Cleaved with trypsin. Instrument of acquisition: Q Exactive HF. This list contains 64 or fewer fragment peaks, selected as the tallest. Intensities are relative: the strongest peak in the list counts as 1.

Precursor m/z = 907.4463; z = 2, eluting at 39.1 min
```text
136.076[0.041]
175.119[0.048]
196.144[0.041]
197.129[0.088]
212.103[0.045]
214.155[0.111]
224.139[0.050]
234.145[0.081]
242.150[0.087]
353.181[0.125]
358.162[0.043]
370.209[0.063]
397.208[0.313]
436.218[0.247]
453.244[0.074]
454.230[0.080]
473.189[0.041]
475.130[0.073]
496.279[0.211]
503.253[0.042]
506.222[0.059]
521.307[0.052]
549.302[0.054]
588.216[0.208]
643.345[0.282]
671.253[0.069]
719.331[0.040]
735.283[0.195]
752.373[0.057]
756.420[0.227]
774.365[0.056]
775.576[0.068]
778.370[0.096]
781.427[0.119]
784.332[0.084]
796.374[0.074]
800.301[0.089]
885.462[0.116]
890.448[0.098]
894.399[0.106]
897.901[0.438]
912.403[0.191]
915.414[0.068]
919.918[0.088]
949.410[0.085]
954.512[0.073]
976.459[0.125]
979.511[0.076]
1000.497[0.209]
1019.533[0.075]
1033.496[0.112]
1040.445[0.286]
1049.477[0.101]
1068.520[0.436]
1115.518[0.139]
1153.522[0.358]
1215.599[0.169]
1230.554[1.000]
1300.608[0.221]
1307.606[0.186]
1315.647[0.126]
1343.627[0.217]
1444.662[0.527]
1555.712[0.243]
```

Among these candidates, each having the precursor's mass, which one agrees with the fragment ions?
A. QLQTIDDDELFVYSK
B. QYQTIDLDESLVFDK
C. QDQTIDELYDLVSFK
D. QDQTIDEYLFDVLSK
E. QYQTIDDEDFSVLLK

Selected: A, QLQTIDDDELFVYSK. Matched b and y ions stand at 13 for A, 0 for B, 0 for C, 1 for D and 0 for E.

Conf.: 0.99
Ion assignments: 1230.554 is y10+, 1444.662 is y12+, 1153.522 is b10-H2O+, 397.208 is y3+, 1040.445 is b9-H2O+, 643.345 is y5+, 1555.712 is y13-NH3+, 756.420 is y6+, 1300.608 is b11-H2O+, 1343.627 is y11+, 496.279 is y4+, 1000.497 is y8+, 912.403 is b8-NH3+, 1115.518 is y9+, 353.181 is b3-NH3+, 885.462 is y7+, 214.155 is a2+, 778.370 is y13-NH3++, 242.150 is b2+, 234.145 is y2+, 454.230 is b4-NH3+, 796.374 is b7-H2O+, 453.244 is b4-H2O+, 475.130 is internal DDDE, 370.209 is b3+, 224.139 is b2-H2O+, 358.162 is internal DEL, 136.076 is Y immonium, 473.189 is internal DDEL